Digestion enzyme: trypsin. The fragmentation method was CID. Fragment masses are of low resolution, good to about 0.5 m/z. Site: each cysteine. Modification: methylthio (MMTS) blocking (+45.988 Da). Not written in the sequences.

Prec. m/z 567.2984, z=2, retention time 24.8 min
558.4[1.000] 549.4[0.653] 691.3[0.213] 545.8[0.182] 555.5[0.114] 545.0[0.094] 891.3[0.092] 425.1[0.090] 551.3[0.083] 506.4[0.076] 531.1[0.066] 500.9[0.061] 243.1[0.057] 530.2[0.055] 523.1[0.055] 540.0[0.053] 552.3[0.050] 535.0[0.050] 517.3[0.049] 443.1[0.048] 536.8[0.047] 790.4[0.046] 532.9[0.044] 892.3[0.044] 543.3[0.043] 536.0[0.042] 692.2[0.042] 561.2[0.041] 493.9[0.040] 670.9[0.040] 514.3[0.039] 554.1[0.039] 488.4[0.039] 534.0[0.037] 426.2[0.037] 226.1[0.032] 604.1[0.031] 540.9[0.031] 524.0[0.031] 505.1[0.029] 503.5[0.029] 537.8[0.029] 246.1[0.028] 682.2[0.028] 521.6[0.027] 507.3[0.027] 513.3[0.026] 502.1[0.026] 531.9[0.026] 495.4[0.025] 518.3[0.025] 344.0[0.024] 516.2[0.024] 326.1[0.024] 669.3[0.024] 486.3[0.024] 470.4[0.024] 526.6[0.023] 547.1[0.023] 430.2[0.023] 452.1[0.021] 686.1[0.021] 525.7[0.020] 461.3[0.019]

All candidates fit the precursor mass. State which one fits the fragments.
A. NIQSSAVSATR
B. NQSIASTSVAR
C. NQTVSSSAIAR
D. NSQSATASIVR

C, peptide NQTVSSSAIAR. The b and y ions that match come to 5 for A, 7 for B, 11 for C and 2 for D.

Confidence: secure
Marked peaks: {"y2": 246.1, "y4": 430.2, "y5": 517.3, "y7": 691.3, "y8": 790.4, "y9": 891.3, "b2": 243.1, "b3": 344.0, "b4": 443.1, "b5": 530.2, "b2-NH3": 226.1, "b3-H2O": 326.1, "b4-H2O": 425.1, "b5-NH3": 513.3, "parent-H2O++": 558.4, "y7 iso1": 692.2, "y9 iso1": 892.3}